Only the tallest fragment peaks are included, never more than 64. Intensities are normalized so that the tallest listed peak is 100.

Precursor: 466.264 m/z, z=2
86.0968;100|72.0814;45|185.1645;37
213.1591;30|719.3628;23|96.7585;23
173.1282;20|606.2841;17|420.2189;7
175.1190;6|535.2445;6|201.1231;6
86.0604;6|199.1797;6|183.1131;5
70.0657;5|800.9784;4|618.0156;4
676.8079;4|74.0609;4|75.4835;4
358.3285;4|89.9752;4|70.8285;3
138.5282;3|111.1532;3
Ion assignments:
m/z 175.1190: y1
m/z 420.2189: y4
m/z 535.2445: y5
m/z 606.2841: y6
m/z 719.3628: y7
m/z 213.1591: b2
m/z 185.1645: a2
m/z 72.0814: imm. V
m/z 74.0609: imm. T
m/z 86.0968: imm. L/I
Top hit: VLIADGSTR [99%]
Modifications: none | Monoisotopic mass: 930.5134 Da | Matched intensity: 73% | Protein: Sortilin N-terminal domain-containing protein (TRIADDRAFT_58585, B3S341) | Position in protein: 161-169 | Neutral mass: 930.513 Da

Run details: Sample origin: Trichoplax sp. H2. Enzymatic digestion was performed using trypsin. Acquired on Q Exactive with HCD.